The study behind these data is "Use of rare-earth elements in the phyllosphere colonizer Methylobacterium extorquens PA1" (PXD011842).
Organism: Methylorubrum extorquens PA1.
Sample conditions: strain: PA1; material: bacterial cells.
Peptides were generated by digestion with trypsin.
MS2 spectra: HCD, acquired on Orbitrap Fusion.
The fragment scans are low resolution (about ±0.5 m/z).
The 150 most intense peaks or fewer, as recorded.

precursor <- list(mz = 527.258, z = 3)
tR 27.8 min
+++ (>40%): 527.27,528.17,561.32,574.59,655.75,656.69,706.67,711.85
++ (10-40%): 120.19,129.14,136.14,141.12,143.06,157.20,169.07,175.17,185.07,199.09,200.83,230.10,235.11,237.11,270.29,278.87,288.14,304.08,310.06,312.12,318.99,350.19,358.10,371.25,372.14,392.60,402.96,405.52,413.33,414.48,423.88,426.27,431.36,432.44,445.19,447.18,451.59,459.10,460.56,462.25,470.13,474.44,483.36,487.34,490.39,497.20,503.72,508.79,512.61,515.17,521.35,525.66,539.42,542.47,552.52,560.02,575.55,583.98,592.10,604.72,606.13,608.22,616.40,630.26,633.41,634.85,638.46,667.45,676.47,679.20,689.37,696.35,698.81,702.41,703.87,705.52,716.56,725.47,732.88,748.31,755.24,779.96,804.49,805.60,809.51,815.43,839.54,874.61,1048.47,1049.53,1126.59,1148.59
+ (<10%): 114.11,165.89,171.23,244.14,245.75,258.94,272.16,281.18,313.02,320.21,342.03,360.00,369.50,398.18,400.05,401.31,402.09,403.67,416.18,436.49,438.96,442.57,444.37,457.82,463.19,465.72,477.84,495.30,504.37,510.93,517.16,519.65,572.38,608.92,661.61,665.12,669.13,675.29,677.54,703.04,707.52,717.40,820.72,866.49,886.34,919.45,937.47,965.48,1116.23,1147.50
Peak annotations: 136.14 Imm-Y, 141.12 a2, 169.07 b2, 175.17 y1, 281.18 y5 2+, 288.14 y2, 402.96 y7 2+, 416.18 b4-NH3, 474.44 y4, 503.72 y13 3+, 561.32 y5, 574.59 y10 2+, 655.75 y11 2+, 706.67 y12 2+, 804.49 y7, 919.45 y8, 1048.47 y9, 1049.53 y9 M+1, 1147.50 y10
Best hit: APTYVEDKDSGELR
Certainty: 0.99
Alternatives: none in contention
Monoisotopic mass: 1578.7526 Da | Matched intensity: 23% | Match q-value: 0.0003 | Order not shown by the fragments: K8-D9, G11-E12